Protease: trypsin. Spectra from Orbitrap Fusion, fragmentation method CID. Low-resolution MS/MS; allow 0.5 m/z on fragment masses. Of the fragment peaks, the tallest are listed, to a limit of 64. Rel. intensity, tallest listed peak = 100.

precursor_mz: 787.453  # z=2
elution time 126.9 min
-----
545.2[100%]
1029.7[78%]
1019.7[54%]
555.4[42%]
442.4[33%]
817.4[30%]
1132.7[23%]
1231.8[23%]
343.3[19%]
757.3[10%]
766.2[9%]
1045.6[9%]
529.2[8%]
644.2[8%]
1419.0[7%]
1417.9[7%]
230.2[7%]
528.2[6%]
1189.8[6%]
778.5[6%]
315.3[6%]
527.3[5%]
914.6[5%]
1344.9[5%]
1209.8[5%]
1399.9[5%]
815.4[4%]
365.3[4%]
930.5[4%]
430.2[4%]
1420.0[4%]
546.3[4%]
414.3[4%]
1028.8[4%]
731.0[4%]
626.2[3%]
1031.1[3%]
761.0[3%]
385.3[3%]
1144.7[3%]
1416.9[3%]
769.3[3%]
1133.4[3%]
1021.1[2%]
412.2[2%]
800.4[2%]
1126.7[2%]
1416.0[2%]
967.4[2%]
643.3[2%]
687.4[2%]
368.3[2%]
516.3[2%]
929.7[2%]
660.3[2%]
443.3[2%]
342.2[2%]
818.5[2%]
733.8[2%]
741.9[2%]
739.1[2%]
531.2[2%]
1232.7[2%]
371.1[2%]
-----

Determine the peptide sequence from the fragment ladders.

The precursor sits at m/z 787.453 with charge 2+, so the neutral mass is 1572.891 Da.

For the y series, read from the C-terminus and start from water plus a proton (19.018):
y? 385.3: +366.3 = a gap, not read here
y? 545.2: +159.9 = C(+57.02)
y? 660.3: +115.1 = D
y? 1019.7: +359.4 = a gap, not read here
y? 1132.7: +113.0 = L/I
y? 1231.8: +99.1 = V
Subtracting the last y ion from MH+: 342.1 = L/I with the terminal +229.16

b series read N-terminus first; origin at a proton (1.007):
b1 343.3: +342.3 = L/I with the terminal +229.16
b2 442.4: +99.1 = V
b3 555.4: +113.0 = L/I
b5 815.4: +260.0 = possibly E + M, or F + L/I, or L/I + M(+15.99), or P + Y (order not shown)
b6 914.6: +99.2 = V
b7 1029.7: +115.1 = D
b8 1189.8: +160.1 = C(+57.02)
b10 1399.9: +210.1 = possibly L/I + P (order not shown)
Step from the last b ion to MH+ less water: 156.0 = R

These steps get as far as (tmt)-LVL[gap 260.0]VDC(cam)[gap 210.1]R, leaving the gaps open. L = Leu or Ile.

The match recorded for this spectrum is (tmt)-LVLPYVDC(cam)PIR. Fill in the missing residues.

PY weighs 260.116, for the gap of 260.0.
PI weighs 210.137, for the gap of 210.1.
Peptide mass: 1572.890 Da (calculated).

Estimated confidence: near certain
Identified fragments: 315.3 = a1, 343.3 = b1, 368.3 = y3-NH3, 385.3 = y3, 414.3 = a2, 442.4 = b2, 443.3 = b2+i, 545.2 = y4, 546.3 = y4+i, 555.4 = b3, 643.3 = y5-NH3, 660.3 = y5, 778.5 = p-H2O^2, 815.4 = b5, 914.6 = b6, 1019.7 = y8, 1029.7 = b7, 1132.7 = y9, 1189.8 = b8, 1231.8 = y10, 1232.7 = y10+i, 1399.9 = b10